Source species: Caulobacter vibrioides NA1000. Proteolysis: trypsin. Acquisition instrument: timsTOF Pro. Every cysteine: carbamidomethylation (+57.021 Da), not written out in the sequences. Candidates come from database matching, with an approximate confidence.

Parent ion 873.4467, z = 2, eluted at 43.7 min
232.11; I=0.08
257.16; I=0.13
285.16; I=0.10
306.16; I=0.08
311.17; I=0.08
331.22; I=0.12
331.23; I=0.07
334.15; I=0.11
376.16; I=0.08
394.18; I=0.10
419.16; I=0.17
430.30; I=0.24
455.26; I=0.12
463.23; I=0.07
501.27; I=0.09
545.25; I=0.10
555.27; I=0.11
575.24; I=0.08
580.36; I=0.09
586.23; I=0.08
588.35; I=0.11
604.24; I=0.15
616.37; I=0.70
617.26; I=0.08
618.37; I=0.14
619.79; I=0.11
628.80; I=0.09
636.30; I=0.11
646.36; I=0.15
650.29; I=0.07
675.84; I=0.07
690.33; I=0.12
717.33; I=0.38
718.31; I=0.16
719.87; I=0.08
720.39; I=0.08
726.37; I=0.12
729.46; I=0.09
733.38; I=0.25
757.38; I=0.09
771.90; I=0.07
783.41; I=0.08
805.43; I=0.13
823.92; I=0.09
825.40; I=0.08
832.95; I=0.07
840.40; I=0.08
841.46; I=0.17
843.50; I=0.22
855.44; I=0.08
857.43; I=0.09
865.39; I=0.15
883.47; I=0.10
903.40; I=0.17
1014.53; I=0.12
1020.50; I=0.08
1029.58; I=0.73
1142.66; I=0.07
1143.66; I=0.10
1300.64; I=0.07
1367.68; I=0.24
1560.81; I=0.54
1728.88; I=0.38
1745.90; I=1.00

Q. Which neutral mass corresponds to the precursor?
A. By the relation M = (m/z − 1.00728) × 2, M is 1744.879 Da.

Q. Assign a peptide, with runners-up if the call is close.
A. GQVGDM(+15.99)IWNIGEVIAK 99%

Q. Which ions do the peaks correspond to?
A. 257.16 = a3, 285.16 = b3, 331.23 = y3, 419.16 = int VGDM(+15.99), 430.30 = y4, 586.23 = b6-H2O, 604.24 = b6, 616.37 = y6, 717.33 = b7, 729.46 = y7, 771.90 = y14-H2O(2+), 841.46 = parent-CH4SO(2+), 843.50 = y8, 903.40 = b8, 1029.58 = y9, 1142.66 = y10, 1143.66 = y10 isotope, 1560.81 = y14, 1745.90 = parent

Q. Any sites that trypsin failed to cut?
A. Missed cleavages: none.